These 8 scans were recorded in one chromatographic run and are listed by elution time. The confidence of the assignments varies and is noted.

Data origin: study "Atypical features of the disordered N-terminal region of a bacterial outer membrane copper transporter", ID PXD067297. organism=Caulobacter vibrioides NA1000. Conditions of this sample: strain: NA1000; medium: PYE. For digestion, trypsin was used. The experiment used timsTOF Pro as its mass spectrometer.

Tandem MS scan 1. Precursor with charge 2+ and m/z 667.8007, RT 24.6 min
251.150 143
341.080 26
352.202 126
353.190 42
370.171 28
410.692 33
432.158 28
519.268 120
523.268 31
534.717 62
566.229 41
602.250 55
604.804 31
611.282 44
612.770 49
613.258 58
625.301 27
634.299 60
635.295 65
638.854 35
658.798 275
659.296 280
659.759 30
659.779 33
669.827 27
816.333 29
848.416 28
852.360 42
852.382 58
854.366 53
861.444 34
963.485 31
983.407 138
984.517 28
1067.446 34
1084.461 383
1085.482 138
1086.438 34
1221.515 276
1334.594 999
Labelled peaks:
- b2, 251.150
- b3, 352.202
- y5, 519.268
- y11-H2O++, 602.250
- y6, 634.299
- precursor-H2O++, 658.798
- precursor-NH3++, 659.296
- b7, 816.333
- y8, 852.360
- y9, 983.407
- y10-NH3, 1067.446
- y10, 1084.461
- y11, 1221.515
- precursor, 1334.594
Match: IHTMSMDGGVMR (confidence 99%)

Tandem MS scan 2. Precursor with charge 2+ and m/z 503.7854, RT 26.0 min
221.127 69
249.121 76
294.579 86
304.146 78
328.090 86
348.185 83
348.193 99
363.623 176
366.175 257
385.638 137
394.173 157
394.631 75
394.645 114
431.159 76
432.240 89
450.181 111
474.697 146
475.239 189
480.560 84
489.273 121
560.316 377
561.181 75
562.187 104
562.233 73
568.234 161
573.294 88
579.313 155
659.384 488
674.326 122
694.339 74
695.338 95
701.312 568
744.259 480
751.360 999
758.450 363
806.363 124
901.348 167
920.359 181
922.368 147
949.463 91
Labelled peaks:
- a2, 221.127
- b2, 249.121
- b3, 348.193
- y5, 489.273
- y6, 560.316
- y7, 659.384
- y8, 758.450
Match: TFVVATAAAR (confidence 80%)

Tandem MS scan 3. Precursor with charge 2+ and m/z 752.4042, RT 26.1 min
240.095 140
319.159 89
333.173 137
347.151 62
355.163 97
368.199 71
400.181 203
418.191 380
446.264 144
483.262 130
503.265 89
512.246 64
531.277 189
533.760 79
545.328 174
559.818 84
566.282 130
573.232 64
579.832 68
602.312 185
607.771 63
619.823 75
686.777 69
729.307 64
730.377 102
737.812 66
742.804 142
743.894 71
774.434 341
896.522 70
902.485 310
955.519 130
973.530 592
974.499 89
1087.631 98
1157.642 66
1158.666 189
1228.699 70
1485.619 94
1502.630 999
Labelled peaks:
- a4, 319.159
- y3, 333.173
- b4, 347.151
- b5-H2O, 400.181
- b5, 418.191
- y4, 446.264
- b6, 531.277
- y5, 545.328
- b7, 602.312
- b8, 730.377
- precursor-NH3++, 743.894
- y7, 774.434
- y8, 902.485
- y9-H2O, 955.519
- y9, 973.530
- y11, 1157.642
- y12, 1228.699
Match: SSTAALAQTQVIEGK (confidence 99%)

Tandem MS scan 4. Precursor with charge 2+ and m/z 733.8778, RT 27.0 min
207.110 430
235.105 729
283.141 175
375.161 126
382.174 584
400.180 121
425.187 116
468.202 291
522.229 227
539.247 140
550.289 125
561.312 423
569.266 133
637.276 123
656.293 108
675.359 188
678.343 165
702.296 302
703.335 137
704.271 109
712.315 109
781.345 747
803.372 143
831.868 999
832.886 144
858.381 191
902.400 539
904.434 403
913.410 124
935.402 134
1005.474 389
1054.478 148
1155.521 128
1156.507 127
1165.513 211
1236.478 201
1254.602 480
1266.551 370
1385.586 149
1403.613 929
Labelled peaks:
- y6, 550.289
- y11-H2O++, 569.266
- b6, 675.359
- y7, 678.343
- y10, 1054.478
- y11, 1155.521
- y12, 1254.602
Match: VLVTDFNQGTTSGK (confidence 90%)

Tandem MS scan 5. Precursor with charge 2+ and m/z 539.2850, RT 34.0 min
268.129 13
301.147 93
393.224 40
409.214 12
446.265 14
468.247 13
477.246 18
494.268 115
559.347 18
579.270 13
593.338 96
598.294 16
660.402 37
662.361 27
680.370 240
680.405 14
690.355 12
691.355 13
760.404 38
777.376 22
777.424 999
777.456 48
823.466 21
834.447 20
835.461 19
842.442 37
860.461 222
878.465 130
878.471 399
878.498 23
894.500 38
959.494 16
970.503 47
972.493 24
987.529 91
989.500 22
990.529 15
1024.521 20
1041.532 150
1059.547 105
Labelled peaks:
- b3, 301.147
- y3, 393.224
- y4-NH3, 477.246
- y4, 494.268
- y5, 593.338
- y6-H2O, 662.361
- y6, 680.370
- y7-NH3, 760.404
- y7, 777.424
- y8-H2O, 860.461
- y8, 878.471
- y9-NH3, 989.500
Match: AQTPSVTFAR (confidence 99%)

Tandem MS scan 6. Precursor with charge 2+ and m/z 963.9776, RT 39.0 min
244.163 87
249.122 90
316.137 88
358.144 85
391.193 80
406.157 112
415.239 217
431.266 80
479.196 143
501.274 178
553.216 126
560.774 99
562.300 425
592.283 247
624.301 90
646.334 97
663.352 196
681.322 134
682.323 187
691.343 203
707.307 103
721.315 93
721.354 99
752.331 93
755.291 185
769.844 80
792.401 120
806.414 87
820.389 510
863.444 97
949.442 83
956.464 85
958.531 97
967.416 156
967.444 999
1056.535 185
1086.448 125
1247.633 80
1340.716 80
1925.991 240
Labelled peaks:
- y6, 624.301
- y7, 681.322
- y7 isotope, 682.323
- y10, 1056.535
Match: SDLLAQNQVYLGDAGAYK at M+1 (confidence 25%) / SDLLAQNQ(deam)VYLGDAGAYK (confidence 10%) / SDLLAQ(deam)NQVYLGDAGAYK (confidence 10%) / SDLLAQN(deam)QVYLGDAGAYK (confidence 10%)

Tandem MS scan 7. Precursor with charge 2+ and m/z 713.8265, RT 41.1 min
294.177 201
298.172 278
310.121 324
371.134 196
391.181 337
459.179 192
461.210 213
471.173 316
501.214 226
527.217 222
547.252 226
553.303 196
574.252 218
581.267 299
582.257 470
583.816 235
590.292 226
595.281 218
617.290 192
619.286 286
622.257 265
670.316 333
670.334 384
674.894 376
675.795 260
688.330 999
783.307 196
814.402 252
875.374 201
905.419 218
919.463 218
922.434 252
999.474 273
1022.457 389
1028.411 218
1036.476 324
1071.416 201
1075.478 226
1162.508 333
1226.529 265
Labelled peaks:
- y4, 391.181
- b6, 617.290
- b7-H2O, 670.316
- b7, 688.330
- b9, 922.434
- b10, 1036.476
- b11-H2O, 1075.478
- b12-H2O, 1162.508
- y12, 1226.529
Match: VTDGPFASFNGSVE (confidence 80%)

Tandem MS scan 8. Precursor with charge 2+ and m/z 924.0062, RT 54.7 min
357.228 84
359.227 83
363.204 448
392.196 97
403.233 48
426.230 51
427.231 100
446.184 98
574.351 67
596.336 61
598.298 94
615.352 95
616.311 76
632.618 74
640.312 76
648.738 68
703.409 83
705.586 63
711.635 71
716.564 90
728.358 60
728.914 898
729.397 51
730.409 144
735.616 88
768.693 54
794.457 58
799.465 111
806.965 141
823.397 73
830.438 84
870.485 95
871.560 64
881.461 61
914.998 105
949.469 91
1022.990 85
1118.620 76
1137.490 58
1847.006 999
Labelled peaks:
- y3, 403.233
- b7-H2O, 598.298
- b7, 616.311
- y14++, 728.914
- b8, 729.397
- y7, 799.465
- y16++, 806.965
- b9, 830.438
- precursor-H2O++, 914.998
- y10, 1118.620
- precursor, 1847.006
Match: YAGVPAGLTFAPSLVIDR (confidence 85%)